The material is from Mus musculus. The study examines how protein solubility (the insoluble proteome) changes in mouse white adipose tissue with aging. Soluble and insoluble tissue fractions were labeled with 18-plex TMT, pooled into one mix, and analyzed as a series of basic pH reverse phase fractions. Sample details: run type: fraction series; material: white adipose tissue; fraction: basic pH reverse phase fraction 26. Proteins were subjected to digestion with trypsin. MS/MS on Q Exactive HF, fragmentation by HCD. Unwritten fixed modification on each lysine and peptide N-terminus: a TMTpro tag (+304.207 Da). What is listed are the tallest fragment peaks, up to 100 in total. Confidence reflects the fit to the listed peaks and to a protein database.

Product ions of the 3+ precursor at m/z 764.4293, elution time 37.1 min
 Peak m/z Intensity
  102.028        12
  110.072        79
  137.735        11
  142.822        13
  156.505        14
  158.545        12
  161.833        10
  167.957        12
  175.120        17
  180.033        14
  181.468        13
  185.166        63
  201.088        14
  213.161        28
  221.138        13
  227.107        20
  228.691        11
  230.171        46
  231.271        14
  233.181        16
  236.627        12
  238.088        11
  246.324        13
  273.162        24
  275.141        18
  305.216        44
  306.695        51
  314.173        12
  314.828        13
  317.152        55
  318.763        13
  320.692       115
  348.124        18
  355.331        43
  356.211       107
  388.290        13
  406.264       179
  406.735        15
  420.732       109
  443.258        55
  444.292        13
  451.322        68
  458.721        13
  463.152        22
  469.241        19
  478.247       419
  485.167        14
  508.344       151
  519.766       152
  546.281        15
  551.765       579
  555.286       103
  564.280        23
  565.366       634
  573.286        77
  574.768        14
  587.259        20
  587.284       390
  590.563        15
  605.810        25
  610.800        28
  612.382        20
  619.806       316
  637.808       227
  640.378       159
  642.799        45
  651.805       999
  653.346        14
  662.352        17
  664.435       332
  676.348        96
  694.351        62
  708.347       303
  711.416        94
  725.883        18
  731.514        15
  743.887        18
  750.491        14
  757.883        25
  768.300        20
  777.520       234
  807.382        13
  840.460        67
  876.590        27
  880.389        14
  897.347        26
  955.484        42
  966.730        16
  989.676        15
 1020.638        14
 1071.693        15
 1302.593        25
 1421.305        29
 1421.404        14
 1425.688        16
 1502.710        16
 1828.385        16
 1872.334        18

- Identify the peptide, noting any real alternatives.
  TPHAEDM[Oxidation]AELVIVGGK
How sure: very high
Other contenders: none

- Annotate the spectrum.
  451.32 y1 | 508.34 y2 | 565.37 y3 | 664.44 y4 | 777.52 y5 | 876.59 y6 | 989.68 y7 | 406.26 b1 | 640.38 b3 | 320.69 b3++ | 711.42 b4 | 356.21 b4++ | 840.46 b5 | 420.73 b5++ | 955.48 b6 | 478.25 b6++ | 551.77 b7++ | 587.28 b8++ | 1302.59 b9 | 651.81 b9++ | 708.35 b10++ | 757.88 b11++ | 469.24 b6-H2O++ | 642.80 b9-H2O++ | 612.38 a3 | 185.17 internal-LV-CO | 201.09 internal-AE | 213.16 internal-LV | 314.17 internal-AEL | 348.12 internal-M[Oxidation]AE | 463.15 internal-AEDM[Oxidation] | 110.07 H immonium | 305.22 intact tag

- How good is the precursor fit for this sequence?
  The error is +7.5 ppm relative to the theoretical m/z of 764.4235.